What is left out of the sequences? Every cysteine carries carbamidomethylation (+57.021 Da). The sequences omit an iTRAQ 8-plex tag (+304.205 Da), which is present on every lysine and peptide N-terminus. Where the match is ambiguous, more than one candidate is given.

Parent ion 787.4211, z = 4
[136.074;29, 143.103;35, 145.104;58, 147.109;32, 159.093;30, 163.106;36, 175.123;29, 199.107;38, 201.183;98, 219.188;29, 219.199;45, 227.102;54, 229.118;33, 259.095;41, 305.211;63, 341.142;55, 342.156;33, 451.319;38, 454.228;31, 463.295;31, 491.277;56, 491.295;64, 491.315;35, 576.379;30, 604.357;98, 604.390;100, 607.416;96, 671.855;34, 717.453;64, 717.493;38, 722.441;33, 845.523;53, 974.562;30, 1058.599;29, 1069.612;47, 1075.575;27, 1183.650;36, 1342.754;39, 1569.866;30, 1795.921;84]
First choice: WLLQETFEPENLGTDSFLDKR, very strong
Calculated monoisotopic mass: 3145.6545 Da
Precursor mass error: +0.2 ppm
Share of listed intensity explained: 43%
Bond coverage: 10 of 20
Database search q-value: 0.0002
Neutral mass: 3145.655 Da
Marked peaks:
y2+	607.416
y3+	722.441
y6+	1069.612
y9++	671.855
y11+	1569.866
y13+	1795.921
b1+	491.295
b3+	717.453
b4+	845.523
b5+	974.562
b6-NH3+	1058.599
a1+	463.295
a2+	576.379
int PEN	341.142
int PENL	454.228
imm(W)	159.093
cleaved tag	305.211

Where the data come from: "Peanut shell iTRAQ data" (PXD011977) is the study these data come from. Sample species: Arachis hypogaea. Proteins were proteolysed with trypsin. The peptides were measured on TripleTOF 5600.